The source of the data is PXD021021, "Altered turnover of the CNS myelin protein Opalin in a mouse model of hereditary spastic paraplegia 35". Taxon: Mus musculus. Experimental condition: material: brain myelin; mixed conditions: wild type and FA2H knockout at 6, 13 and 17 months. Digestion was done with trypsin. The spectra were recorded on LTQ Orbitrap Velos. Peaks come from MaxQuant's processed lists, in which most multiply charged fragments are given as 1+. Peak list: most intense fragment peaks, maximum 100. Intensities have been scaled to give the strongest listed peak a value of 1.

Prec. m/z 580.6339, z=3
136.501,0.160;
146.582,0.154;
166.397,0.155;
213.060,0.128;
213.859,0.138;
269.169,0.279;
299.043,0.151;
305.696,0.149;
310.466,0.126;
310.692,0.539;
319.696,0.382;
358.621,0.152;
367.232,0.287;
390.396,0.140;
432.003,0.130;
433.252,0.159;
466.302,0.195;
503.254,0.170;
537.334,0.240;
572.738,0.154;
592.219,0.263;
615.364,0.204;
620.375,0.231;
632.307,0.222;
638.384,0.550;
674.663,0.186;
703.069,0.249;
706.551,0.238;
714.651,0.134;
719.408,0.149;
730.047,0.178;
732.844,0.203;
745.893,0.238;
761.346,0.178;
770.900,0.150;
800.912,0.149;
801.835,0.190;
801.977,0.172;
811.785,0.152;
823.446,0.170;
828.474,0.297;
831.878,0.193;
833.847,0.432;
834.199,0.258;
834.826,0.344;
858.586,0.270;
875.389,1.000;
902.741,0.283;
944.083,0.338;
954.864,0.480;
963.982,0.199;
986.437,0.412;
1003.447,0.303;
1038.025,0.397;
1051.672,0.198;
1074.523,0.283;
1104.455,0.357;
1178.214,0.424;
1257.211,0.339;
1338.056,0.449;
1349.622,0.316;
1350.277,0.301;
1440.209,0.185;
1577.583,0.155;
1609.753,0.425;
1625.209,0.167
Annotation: y4 (503.254) | y5 (632.307) | y6 (761.346) | y7 (875.389) | y8 (1003.447) | b1 (367.232) | b2 (466.302) | b3 (537.334) | b3++ (269.169) | b4 (638.384) | b4++ (319.696) | b6++ (433.252) | y8-NH3 (986.437) | b4-H2O (620.375) | b4-H2O++ (310.692)
What it could be:
* [+229.1629]-HVATVQNEEEAQR (99%)
Formula: C69[13C]4H119N22[15N]O26; Error: -0.1 ppm; Share of listed intensity explained: 30%; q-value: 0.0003; Measured neutral mass: 1738.880 Da; Residues whose order the peaks leave open: E10-R13